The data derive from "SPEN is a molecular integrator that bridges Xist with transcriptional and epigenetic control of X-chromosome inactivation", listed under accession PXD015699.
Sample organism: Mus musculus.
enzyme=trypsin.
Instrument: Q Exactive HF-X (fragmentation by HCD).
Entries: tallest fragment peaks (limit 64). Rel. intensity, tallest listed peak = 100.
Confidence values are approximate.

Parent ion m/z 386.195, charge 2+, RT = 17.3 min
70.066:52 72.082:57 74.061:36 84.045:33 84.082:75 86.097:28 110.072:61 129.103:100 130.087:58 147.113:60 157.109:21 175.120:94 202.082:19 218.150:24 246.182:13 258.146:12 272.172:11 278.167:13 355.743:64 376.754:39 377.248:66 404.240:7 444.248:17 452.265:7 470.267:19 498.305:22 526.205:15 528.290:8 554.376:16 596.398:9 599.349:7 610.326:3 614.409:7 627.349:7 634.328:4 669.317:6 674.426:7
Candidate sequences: {"HGAMEVK": "high"}
Elemental formula: C32H54N10O10S
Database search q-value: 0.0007
From protein: DNA-directed RNA polymerase I subunit RPA34 (Polr1g, Q76KJ5)
Protein positions: 196-202
Observed mass: 770.375 Da
Residues the ladder does not order: G2-E5
Fragment matches: imm(V) (72.082), imm(E-H2O) (84.045), imm(K-NH3) (84.082), imm(H) (110.072), y1-H2O (129.103), y1-NH3 (130.087), y1 (147.113), y2 (246.182), b5 (526.205), y6 (634.328)